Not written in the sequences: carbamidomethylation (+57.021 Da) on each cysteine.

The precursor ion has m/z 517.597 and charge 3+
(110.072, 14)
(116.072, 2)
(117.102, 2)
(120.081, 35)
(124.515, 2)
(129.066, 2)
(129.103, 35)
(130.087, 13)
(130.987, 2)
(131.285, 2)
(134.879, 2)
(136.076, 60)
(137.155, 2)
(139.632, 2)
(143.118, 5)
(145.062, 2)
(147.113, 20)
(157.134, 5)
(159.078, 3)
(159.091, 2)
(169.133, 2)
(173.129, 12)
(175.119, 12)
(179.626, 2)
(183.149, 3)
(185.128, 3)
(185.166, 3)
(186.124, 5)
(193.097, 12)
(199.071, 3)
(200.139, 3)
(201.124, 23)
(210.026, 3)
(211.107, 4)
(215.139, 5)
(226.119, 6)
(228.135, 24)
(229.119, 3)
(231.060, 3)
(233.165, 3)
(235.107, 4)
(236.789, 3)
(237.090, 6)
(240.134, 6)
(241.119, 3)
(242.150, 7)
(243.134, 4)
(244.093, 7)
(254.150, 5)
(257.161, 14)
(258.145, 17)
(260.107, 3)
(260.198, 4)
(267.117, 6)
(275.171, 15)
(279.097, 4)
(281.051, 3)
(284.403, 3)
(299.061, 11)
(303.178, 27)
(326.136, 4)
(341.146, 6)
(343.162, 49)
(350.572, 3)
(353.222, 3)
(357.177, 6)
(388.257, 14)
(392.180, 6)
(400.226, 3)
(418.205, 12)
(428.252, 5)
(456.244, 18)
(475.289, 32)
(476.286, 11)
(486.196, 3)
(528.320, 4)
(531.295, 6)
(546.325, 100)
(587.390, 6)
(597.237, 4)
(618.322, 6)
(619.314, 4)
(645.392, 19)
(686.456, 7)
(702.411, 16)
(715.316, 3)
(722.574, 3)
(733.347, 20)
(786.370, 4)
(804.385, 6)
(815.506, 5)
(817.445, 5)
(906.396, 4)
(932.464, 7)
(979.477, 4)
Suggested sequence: VQDLYDN[+0.9840]GVASLQK (prob. 0.99)
Mods: deamidation on N7; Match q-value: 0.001; Protein: 36 kDa antigen (HP_1488, P94851); Taxon: Helicobacter pylori; Precursor neutral mass: 1549.769 Da; Order not fixed by the main ion series: V1-Q2
Marked peaks: 546.325 y5; 136.076 immonium Y; 343.162 b3; 129.103 y1-18; 475.289 y4; 228.135 b2; 201.124 internal-SL; 147.113 y1; 645.392 y6; 456.244 b4; 258.145 y2-17; 702.411 y7; 275.171 y2; 257.161 y2-18; 388.257 y3; 130.087 y1-17; 173.129 internal-SL-28; 932.464 y9; 242.150 internal-LQ; 244.093 internal-QD; 392.180 internal-DLY; 357.177 internal-QDL; 817.445 y8; 428.252 a4; 619.314 b5; 906.396 b8; 528.320 y5-18; 326.136 b3-17; 211.107 b2-17; 279.097 internal-YD; 229.119 internal-DL; 231.060 internal-DN[+0.9840]; 400.226 y8-18^2; 200.139 a2; 159.078 internal-AS

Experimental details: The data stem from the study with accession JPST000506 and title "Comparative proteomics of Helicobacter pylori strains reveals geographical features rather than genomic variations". Cleaved with trypsin.